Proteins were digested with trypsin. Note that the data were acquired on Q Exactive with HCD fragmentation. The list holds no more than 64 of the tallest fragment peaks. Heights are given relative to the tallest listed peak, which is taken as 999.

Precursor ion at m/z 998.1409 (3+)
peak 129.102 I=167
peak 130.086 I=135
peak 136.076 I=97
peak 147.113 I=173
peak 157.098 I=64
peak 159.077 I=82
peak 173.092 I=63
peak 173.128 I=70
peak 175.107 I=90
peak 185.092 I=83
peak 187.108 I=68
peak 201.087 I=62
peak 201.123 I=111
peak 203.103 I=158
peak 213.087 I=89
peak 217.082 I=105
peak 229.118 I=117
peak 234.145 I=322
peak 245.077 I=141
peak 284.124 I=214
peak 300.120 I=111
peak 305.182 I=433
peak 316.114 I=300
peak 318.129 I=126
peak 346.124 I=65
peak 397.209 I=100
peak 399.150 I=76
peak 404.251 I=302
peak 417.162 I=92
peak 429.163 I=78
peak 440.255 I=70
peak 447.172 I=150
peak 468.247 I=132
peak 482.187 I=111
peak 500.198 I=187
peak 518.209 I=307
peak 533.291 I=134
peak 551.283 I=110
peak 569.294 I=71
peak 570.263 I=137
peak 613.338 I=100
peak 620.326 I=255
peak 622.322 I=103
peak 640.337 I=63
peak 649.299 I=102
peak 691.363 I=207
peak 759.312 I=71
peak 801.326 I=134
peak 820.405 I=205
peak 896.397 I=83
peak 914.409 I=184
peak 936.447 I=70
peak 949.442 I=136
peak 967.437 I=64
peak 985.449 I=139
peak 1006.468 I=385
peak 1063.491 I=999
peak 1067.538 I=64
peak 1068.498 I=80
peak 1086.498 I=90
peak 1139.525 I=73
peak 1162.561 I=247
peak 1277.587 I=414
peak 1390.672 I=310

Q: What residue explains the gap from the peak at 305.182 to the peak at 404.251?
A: Observed difference: 99.069. Matching residue: valine (V). Residue mass: 99.068.

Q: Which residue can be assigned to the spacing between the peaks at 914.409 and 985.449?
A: Difference 71.040, in line with alanine (A) (residue mass 71.037).

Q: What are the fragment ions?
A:
* 129.102 = y1-H2O+
* 130.086 = y1-NH3+
* 147.113 = y1+
* 157.098 = internal VG
* 159.077 = internal TG
* 173.092 = internal AT
* 173.128 = internal SI-CO
* 175.107 = a2+
* 185.092 = b2-H2O+
* 201.087 = internal EA
* 201.123 = internal SI
* 203.103 = b2+
* 213.087 = internal PD
* 217.082 = internal TD
* 229.118 = internal ID
* 234.145 = y2+
* 245.077 = internal DE
* 284.124 = internal APD
* 300.120 = b3-H2O+
* 305.182 = y3+
* 316.114 = internal DEA
* 318.129 = b3+
* 346.124 = internal TDE
* 397.209 = internal PDAL
* 404.251 = y4+
* 417.162 = internal TDEA
* 429.163 = b4-H2O+
* 447.172 = b4+
* 468.247 = internal PDALA
* 500.198 = b5-H2O+
* 518.209 = b5+
* 533.291 = y5+
* 569.294 = internal PDALAT
* 620.326 = y6+
* 691.363 = y7+
* 801.326 = b8+
* 820.405 = y8+
* 896.397 = b9-H2O+
* 914.409 = b9+
* 949.442 = y9+
* 967.437 = b10-H2O+
* 985.449 = b10+
* 1006.468 = y10+
* 1063.491 = y11+
* 1086.498 = b11+
* 1139.525 = b12-H2O+
* 1162.561 = y12+
* 1277.587 = y13+
* 1390.672 = y14+

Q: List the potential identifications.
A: TTDEAPDALATATGSSIIDVGGEEASEVASK [99%]